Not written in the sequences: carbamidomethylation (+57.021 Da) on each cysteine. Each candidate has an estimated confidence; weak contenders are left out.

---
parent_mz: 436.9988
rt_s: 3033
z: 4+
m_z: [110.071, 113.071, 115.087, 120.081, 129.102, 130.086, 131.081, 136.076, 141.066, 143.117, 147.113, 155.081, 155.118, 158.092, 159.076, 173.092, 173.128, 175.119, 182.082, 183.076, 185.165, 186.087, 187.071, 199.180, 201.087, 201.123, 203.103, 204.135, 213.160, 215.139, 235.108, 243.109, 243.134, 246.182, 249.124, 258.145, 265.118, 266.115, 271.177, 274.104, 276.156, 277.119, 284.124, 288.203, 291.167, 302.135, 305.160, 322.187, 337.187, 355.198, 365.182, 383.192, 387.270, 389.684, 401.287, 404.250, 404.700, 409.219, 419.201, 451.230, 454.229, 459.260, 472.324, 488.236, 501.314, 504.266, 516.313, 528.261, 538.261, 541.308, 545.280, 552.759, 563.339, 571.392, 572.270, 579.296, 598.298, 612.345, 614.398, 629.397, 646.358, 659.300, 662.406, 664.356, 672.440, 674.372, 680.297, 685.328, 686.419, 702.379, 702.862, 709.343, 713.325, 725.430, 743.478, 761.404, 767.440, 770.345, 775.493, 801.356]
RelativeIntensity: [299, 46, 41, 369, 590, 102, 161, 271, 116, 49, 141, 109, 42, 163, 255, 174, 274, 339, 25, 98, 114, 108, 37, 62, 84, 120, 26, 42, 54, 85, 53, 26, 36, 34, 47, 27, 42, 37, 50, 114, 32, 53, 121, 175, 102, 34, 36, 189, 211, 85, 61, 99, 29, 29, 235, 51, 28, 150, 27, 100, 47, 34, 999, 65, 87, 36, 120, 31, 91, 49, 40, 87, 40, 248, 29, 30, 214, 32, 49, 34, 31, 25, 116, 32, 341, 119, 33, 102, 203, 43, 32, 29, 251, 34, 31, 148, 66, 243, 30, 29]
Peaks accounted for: y1 +K 147.113; y2 +G 204.135; y3 +S 291.167; y4 +I 404.250; y5 +H 541.308; y6 +A 612.345; y7 +L 725.430; y13 2+ 702.862; y1-H2O 129.102; y1-NH3 130.086; immonium H 110.071
Candidates:
1. VKLENGHEILAHISGK 90%
PTMs: none
Molecular formula: C77H129N23O23
Monoisotopic mass: 1743.9632 Da
Mass error: +1.7 ppm
Share of listed intensity explained: 13%
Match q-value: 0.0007
Precursor neutral mass: 1743.966 Da

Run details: Cleavage enzyme: trypsin. Run on Orbitrap Exploris 480, fragmented with HCD.